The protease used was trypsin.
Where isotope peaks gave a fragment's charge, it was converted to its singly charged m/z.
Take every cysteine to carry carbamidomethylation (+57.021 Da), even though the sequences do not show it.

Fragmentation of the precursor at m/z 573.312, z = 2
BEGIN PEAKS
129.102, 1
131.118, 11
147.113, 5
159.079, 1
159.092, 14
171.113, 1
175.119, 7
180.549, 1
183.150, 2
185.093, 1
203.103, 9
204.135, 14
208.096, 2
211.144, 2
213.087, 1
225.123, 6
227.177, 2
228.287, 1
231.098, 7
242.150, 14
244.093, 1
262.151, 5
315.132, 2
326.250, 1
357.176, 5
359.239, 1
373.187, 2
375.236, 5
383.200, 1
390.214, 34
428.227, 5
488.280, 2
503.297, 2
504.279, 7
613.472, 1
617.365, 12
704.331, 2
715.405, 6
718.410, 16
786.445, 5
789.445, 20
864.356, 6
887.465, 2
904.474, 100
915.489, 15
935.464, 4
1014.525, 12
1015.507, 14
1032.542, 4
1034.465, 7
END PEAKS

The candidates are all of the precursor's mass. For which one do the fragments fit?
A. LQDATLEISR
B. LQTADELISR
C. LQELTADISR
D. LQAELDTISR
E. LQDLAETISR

Candidate A: LQDATLEISR.

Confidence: confident, 99%
Annotated peaks:
y1 175.119
b2-NH3 225.123
b2 242.150
int. QD 244.093
y2 262.151
int. QDA 315.132
b3 357.176
y3 375.236
y4 504.279
y5 617.365
y6 718.410
y7 789.445
y8 904.474
y9-H2O 1014.525
y9-NH3 1015.507
y9 1032.542